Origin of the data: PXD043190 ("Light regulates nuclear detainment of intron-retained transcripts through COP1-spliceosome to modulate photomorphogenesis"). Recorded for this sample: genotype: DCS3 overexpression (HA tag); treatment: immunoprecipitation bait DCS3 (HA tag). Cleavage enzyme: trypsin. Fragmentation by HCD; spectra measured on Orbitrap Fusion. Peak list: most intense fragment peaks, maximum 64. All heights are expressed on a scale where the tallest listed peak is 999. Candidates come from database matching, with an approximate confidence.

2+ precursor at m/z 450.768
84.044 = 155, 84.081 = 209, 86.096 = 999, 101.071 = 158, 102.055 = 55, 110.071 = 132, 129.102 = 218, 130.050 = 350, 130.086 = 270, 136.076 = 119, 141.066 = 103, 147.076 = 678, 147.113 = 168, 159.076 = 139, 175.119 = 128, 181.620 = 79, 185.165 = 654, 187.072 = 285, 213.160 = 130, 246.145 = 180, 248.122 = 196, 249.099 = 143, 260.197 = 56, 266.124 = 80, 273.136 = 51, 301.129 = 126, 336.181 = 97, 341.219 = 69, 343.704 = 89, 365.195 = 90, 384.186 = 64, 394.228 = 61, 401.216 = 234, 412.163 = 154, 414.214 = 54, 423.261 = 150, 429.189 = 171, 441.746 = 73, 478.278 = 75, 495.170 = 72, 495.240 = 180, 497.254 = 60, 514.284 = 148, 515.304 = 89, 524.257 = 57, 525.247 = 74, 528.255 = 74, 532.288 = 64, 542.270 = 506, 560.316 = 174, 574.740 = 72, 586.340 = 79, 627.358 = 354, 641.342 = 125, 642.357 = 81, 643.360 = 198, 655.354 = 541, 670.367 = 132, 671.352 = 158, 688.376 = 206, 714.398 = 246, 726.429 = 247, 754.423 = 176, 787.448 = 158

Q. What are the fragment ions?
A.
  84.044 immonium Q-NH3
  84.081 immonium K-NH3
  86.096 immonium L/I
  101.071 immonium Q
  110.071 immonium H
  129.102 y1-H2O
  130.086 y1-NH3
  136.076 immonium Y
  147.113 y1
  185.165 a2
  213.160 b2
  260.197 y2
  336.181 y5-NH3++
  341.219 b3
  365.195 int. VQH
  394.228 y6++
  414.214 int. HYI
  423.261 y3
  429.189 int. QHY
  478.278 b4
  528.255 int. VQHY
  542.270 int. QHYI
  560.316 y4
  641.342 b5
  671.352 y5-NH3
  688.376 y5
  726.429 a6
  754.423 b6
  787.448 y6

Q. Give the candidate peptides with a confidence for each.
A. LVQHYIK 0.99